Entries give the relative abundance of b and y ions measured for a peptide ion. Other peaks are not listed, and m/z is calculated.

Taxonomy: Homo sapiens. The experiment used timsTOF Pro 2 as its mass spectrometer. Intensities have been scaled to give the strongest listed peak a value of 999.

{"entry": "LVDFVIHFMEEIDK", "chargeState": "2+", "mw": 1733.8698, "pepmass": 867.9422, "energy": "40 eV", "x": [1231.618,1161.561,1048.477,971.535,911.418,824.466,687.408,633.309,574.324,504.266,475.255,375.224,328.187,262.140], "relInt": [94,208,603,520,104,385,989,843,562,562,749,999,333,843], "annotation": ["b10","y9","y8","b8","y7","b7","b6","y5","b5","y4","b4","y3","b3","y2"]}

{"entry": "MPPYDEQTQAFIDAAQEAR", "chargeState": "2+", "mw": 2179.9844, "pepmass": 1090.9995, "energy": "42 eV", "x": [1161.488,1091.548,1090.451,1020.511,873.442,760.358,733.286,489.217], "relInt": [966,999,99,428,318,461,263,472], "annotation": ["b10","y10","b9","y9","y8","y7","b6","b4"]}

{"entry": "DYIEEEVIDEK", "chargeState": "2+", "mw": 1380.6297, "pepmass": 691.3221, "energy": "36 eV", "x": [1103.547,991.462,990.463,861.420,779.309,732.377,603.335,521.224,504.266,392.182,391.182,279.098,276.155], "relInt": [269,146,721,443,47,999,462,420,382,306,386,448,679], "annotation": ["y9","b8","y8","y7","b6","y6","y5","b4","y4","b3","y3","b2","y2"]}

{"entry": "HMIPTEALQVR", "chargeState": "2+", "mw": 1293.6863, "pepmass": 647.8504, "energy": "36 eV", "x": [1157.635,1026.594,1021.514,913.510,780.371,586.367,515.330,382.191,269.107], "relInt": [604,581,314,685,767,999,895,244,616], "annotation": ["y10","y9","b9","y8","b7","y5","y4","b3","b2"]}

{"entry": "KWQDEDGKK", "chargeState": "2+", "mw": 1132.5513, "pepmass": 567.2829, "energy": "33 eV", "x": [987.453,859.358,819.384,802.337,691.326,576.299,443.240], "relInt": [133,266,773,693,746,999,866], "annotation": ["b8","b7","y7","b6","y6","y5","b3"]}

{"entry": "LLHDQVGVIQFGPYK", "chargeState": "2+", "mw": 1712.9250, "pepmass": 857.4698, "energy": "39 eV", "x": [1350.705,1235.678,1008.551,975.562,951.530,862.478,852.461,763.410,739.377,706.388,611.319,479.261,464.250,407.229,364.234], "relInt": [714,614,628,500,143,342,628,842,585,799,314,871,913,999,685], "annotation": ["y12","y11","y9","b9","y8","b8","y7","b7","y6","b6","y5","b4","y4","y3","b3"]}

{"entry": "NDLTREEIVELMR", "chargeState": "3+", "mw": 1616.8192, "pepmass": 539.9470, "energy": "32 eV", "x": [1275.673,1018.524,971.479,889.481,858.395,760.439,752.395,694.882,647.354,638.340,600.310,600.299,548.286,419.243,343.161,230.077], "relInt": [259,175,244,610,770,290,633,854,999,770,297,275,564,839,579,892], "annotation": ["y10","y8","b8","y7","b7","y6","y12 2+","y11 2+","y5","y10 2+","b5","b10 2+","y4","y3","b3","b2"]}

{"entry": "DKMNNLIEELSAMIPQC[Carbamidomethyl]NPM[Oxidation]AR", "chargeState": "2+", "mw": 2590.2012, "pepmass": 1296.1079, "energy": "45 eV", "x": [1602.787,1287.625,1102.513,1087.509,989.429,829.424], "relInt": [939,999,583,416,511,773], "annotation": ["b14","b11","y9","b9","y8","b7"]}

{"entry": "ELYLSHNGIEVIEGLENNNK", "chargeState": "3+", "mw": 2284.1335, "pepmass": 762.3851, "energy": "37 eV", "x": [1554.780,1371.711,1368.716,1258.627,1255.632,1156.563,1129.585,1030.516,1027.521,1022.011,940.479,917.432,914.437,857.415,840.421,788.390,777.894,749.383,743.372,731.368,628.320,618.284,606.313,578.785,565.296,519.281,515.762,514.264,489.242,459.220,457.722,406.197,375.199,366.188], "relInt": [252,228,44,155,131,432,136,262,131,189,296,558,325,87,107,999,344,252,315,417,257,490,218,689,504,247,296,306,606,267,422,369,417,679], "annotation": ["b14","y12","b12","y11","b11","b10","y10","y9","b9","y18 2+","y17 2+","y8","b8","b7","y15 2+","y7","b14 2+","b13 2+","b6","y6","b11 2+","y5","b5","b10 2+","y10 2+","b4","y9 2+","b9 2+","y4","y8 2+","b8 2+","b3","y3","y6 2+"]}

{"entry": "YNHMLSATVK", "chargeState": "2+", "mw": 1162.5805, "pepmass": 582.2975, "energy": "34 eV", "x": [918.414,886.482,817.366,749.423,746.329,659.297,618.382,546.213,505.298,418.266,415.172,347.229], "relInt": [621,289,500,588,488,100,810,522,910,766,999,100], "annotation": ["b8","y8","b7","y7","b6","b5","y6","b4","y5","y4","b3","y3"]}